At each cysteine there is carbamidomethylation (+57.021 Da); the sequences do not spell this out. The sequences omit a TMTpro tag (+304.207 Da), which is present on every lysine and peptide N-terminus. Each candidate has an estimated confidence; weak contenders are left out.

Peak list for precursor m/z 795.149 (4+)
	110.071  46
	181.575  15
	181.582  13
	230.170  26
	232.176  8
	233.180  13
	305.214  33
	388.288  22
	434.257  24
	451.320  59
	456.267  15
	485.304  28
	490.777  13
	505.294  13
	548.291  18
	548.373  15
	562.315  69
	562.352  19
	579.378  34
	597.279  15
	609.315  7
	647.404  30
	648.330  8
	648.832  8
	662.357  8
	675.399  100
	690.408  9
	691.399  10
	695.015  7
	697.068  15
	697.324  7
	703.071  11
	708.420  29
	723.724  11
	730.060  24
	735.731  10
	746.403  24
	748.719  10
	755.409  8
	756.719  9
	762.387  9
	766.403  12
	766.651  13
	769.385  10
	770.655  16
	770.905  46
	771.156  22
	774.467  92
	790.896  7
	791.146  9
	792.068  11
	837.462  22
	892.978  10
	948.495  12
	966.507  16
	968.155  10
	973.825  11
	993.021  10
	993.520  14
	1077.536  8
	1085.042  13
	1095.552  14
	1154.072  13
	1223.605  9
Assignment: EAGIVHS[+79.9663]DAEKEQEEEEQK
Match confidence: 99%
Modified residues: phosphorylation on S7
Share of listed intensity explained: 71%
Bonds covered: 16 of 18
Organism: Mus musculus
Neutral mass: 3176.567 Da
Assigned peaks: imm H (110.07); intact tag (305.21); b1 (434.26); y1 (451.32); b6(2+) (456.27); b7-H3PO4(2+) (490.78); b2 (505.29); b8-H3PO4(2+) (548.29); b3 (562.32); y2-NH3 (562.35); y2 (579.38); b8(2+) (597.28); b11(3+) (609.32); a4 (647.40); b10-H3PO4(2+) (648.33); b10-H3PO4(2+) 13C (648.83); b4 (675.40); y3-H2O (690.41); y3-NH3 (691.40); b13(3+) (695.02); b10(2+) (697.32); y3 (708.42); precursor-H3PO4(4+) (770.66); precursor-H3PO4(4+) 13C (770.91); precursor-H3PO4(4+) 13C2 (771.16); b5 (774.47); precursor-NH3(4+) (790.90); precursor-NH3(4+) 13C (791.15); y4 (837.46); y9(2+) (892.98); y5-H2O (948.50); y5 (966.51); y11(2+) (993.02); y11(2+) 13C (993.52); y6-H2O (1077.54); y13-H3PO4(2+) (1085.04); y6 (1095.55); y7 (1223.61)

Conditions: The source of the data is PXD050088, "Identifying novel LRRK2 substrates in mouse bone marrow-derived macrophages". The sample was obtained from Mus musculus. Recorded for this sample: material: bone marrow-derived macrophages. Protease used: trypsin. Precursors were fragmented using HCD; instrument: Orbitrap Eclipse.